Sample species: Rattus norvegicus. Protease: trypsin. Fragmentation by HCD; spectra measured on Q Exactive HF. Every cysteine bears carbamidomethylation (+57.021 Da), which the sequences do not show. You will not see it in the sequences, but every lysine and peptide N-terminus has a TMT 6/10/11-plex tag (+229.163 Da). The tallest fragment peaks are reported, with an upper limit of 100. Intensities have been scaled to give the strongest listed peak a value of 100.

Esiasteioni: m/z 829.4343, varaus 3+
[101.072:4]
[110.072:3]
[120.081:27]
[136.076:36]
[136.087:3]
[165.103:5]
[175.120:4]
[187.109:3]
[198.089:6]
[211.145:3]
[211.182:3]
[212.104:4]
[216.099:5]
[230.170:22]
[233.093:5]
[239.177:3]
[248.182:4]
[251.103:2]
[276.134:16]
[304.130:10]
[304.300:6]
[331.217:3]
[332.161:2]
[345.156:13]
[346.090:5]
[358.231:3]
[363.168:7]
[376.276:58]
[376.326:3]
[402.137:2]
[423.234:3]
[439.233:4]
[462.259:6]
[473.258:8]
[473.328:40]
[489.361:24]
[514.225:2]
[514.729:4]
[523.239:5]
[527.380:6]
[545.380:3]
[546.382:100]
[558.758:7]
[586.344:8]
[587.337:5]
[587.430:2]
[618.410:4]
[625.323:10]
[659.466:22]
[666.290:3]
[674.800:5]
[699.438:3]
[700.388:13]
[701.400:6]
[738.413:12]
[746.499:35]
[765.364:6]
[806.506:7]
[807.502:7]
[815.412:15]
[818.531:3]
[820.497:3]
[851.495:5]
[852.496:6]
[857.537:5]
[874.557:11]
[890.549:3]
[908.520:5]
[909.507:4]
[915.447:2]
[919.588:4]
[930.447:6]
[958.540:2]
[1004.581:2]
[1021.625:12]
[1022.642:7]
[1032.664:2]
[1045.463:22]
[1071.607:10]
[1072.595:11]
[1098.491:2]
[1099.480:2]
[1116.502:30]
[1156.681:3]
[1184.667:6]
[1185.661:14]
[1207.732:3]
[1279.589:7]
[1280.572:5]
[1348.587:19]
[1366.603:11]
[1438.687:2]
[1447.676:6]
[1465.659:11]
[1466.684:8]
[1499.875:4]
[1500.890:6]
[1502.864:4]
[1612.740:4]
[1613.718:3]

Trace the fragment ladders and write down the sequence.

The neutral mass is 2485.281 Da for the 3+ precursor at m/z 829.4343.

The y ladder begins at 19.018 (water plus a proton) and is read from the C-terminus:
y1 376.276: +357.258 = K(+229.16)
y2 489.361: +113.085 = L/I
y3 546.382: +57.021 = G
y4 659.466: +113.084 = L/I
y5 746.499: +87.033 = S
y6 874.557: +128.058 = Q
y7 1021.625: +147.068 = F
y9 1207.732: +186.107 = tentatively S + V, order unknown
From the final y ion to the whole peptide (MH+): 1278.56 = a stretch of undetermined residues

From the N-terminus, the b series, with one proton (1.007) as its origin:
b1 358.231: +357.224 = Q with the terminal +229.16
b2 473.258: +115.027 = D
b3 586.344: +113.086 = L/I
b4 700.388: +114.044 = N
b5 815.412: +115.024 = D
b6 930.447: +115.035 = a gap consistent with D
b7 1045.463: +115.016 = D
b8 1116.502: +71.039 = A
b10 1366.603: +250.101 = tentatively S + Y, order unknown
b11 1465.659: +99.056 = V
b12 1612.740: +147.081 = F

Across the two ladders, b 1116.502 to the complement of y 1207.732: 163.06 = Y
Across the two ladders, b 1366.603 to the complement of y 1207.732: 87.04 = S

Together the steps give QDLND[gap 115.035]DAYSVFQSLGLK, with each open stretch written as its mass. Any L could be I.

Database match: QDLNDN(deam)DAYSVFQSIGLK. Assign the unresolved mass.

N(deam) weighs 115.027, for the gap of 115.035.
Whole peptide: calculated 2485.274 Da, measured 2485.281.

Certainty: 99%
Assignments:
546.382	y3
376.276	y1
136.076	Y immonium
746.499	y5
1116.502	b8
120.081	F immonium
489.361	y2
1045.463	b7
659.466	y4
230.170	whole tag
1348.587	b10-H2O
276.134	FQ internal
815.412	b5
700.388	b4
345.156	FQS-H2O internal
1021.625	y7
874.557	y6
1465.659	b11
1366.603	b10
586.344	b3
473.258	b2
363.168	FQS internal
198.089	QS-H2O internal
1447.676	b11-H2O
930.447	b6
216.099	QS internal
857.537	y6-NH3
233.093	YS-H2O internal
346.090	DN(deam)D internal
101.072	Q immonium
1612.740	b12
1207.732	y9
187.109	SV internal
358.231	b1
251.103	YS internal
1098.491	b8-H2O
1099.480	b8-NH3